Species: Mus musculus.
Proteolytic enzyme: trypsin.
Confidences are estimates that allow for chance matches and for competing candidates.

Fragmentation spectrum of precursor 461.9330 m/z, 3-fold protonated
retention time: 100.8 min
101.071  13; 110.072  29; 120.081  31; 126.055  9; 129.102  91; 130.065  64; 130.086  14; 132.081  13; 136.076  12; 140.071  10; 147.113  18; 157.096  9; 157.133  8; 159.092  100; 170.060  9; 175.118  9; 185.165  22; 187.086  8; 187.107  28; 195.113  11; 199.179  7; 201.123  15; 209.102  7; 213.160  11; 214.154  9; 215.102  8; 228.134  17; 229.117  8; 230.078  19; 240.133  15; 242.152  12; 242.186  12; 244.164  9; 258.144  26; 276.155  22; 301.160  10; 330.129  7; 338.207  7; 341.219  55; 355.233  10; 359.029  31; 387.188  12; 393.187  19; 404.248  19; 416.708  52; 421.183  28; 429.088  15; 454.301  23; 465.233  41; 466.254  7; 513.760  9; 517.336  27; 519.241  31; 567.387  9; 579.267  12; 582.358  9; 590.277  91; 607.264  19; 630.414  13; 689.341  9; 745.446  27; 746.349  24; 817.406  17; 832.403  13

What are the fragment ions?
y1 +K 147.113, y2 +T[+27.9949] 276.155, y4 +DQ 519.241, y5 +A 590.277, y6 +V 689.341, y8 +AG 817.406, b2 +IV 213.160, b3 +Q 341.219, b4 +L 454.301, b5 +L 567.387, y1-H2O 129.102, y1-NH3 130.086, y2-H2O 258.144, y3-NH3 387.188, a2 185.165, internal AGV 228.134, internal LAG 242.152, internal QLL 355.233, imm(Q) 101.071

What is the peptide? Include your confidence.
  IVQLLAGVADQT[+27.9949]K (prob. 90%)

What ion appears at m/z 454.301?
m/z 454.301 = b4; the first 4 residues (IVQL), charge 1+.

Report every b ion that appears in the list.
b2, b3, b4 and b5.

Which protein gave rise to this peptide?
Electrogenic aspartate/glutamate antiporter SLC25A12, mitochondrial (Slc25a12, Q8BH59), residues 56 to 68.

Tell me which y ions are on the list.
y1, y2, y4, y5, y6 and y8.